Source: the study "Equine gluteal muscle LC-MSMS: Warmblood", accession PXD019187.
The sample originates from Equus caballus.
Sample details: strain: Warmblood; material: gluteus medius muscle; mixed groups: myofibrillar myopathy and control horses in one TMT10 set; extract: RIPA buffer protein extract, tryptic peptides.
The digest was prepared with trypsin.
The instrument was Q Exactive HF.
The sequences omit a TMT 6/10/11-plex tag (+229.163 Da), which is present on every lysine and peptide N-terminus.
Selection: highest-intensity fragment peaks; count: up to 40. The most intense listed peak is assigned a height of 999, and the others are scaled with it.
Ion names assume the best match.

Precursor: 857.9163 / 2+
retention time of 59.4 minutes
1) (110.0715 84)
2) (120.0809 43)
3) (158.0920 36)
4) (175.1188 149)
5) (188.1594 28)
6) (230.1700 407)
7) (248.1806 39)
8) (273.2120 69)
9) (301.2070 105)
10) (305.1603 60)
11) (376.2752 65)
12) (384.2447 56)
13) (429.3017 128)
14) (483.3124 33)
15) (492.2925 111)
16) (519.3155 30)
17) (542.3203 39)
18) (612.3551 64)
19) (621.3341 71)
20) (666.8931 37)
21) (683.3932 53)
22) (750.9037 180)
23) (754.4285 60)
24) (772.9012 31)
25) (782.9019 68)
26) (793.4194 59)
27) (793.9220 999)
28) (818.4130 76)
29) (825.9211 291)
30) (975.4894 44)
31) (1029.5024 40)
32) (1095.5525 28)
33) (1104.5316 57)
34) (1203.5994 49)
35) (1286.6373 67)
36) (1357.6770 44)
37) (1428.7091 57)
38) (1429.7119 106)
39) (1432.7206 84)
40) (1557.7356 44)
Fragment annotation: immonium F 120.08 | y1-NH3 158.09 | y1 175.12 | whole tag 230.17 | a1 273.21 | b1 301.21 | y2-NH3 305.16 | b2-CH4SO 384.24 | b3-CH4SO 483.31 | y4 492.29 | a3 519.32 | b4-CH4SO 612.36 | y5 621.33 | b5-CH4SO 683.39 | b6-CH4SO 754.43 | p-CH4SO 2+ 825.92 | y9-CH4SO 975.49 | y10-CH4SO 1104.53 | y11-CH4SO 1203.60
Candidates:
1. AM[+15.9949]VEAAM[+15.9949]EEGIFR (prob. 90%)
Modifications: oxidation on M2 and oxidation on M7
Calculated mass: 1713.8269 Da
Protein: Voltage-dependent L-type calcium channel subunit alpha (CACNA1S, A0A9L0TDV1)
Residues: 1628-1640
Order not fixed by the main ion series: M2-E8, G10-F12